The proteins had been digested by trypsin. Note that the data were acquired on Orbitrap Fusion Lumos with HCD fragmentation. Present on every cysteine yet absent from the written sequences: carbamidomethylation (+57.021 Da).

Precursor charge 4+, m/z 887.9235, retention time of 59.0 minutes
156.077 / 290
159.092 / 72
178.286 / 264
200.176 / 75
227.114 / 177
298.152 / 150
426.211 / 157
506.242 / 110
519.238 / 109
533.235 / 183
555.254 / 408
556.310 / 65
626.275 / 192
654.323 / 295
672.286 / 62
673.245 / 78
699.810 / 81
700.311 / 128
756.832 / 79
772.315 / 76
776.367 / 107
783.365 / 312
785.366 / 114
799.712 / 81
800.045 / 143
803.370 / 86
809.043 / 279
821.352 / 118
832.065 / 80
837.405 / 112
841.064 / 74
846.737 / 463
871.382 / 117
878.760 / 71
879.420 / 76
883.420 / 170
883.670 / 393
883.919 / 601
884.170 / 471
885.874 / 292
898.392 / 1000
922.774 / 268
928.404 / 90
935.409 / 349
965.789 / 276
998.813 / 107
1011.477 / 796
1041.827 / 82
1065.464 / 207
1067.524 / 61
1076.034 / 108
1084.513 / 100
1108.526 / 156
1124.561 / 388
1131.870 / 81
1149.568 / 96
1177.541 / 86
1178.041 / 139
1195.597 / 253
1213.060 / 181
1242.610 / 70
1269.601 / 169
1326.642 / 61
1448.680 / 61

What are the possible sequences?
MSMGHEVVGHWFNEEVKENLALLDEVEQAAH (confident, 99%)

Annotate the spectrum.
156.08 y1 | 227.11 y2 | 298.15 y3 | 426.21 y4 | 555.25 y5 | 654.32 y6 | 783.37 y7 | 898.39 y8 | 1011.48 y9 | 506.24 y9^2+ | 1124.56 y10 | 1195.60 y11 | 1076.03 y19^2+ | 1149.57 y20^2+ | 1242.61 y21^2+ | 673.25 b6 | 772.32 b7 | 871.38 b8 | 928.40 b9 | 1065.46 b10 | 533.24 b10^2+ | 626.28 b11^2+ | 699.81 b12^2+ | 756.83 b13^2+ | 821.35 b14^2+ | 885.87 b15^2+ | 935.41 b16^2+ | 1177.54 b20^2+ | 785.37 b20^3+ | 1213.06 b21^2+ | 809.04 b21^3+ | 1269.60 b22^2+ | 846.74 b22^3+ | 922.77 b24^3+ | 965.79 b25^3+ | 998.81 b26^3+ | 1041.83 b27^3+ | 1084.51 b28^3+ | 1131.87 b30^3+ | 1067.52 y19-17^2+ | 883.42 p-18^4+ | 883.67 p-17^4+ | 159.09 W immonium | 700.31 b12^2+ isotope | 883.92 p-17^4+ isotope | 884.17 p-17^4+ 2nd isotope | 1178.04 b20^2+ isotope

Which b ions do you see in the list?
b6, b7, b8, b9, b10, b11, b12, b13, b14, b15, b16, b20, b21, b22, b24, b25, b26, b27, b28 and b30.

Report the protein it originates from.
UPF0231 protein YacL (yacL, P0A8E6), residues 17 to 47.

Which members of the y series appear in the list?
y1, y2, y3, y4, y5, y6, y7, y8, y9, y10, y11, y19, y20 and y21.

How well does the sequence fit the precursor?
Compared with the calculated m/z (887.9198), the error amounts to +4.2 ppm.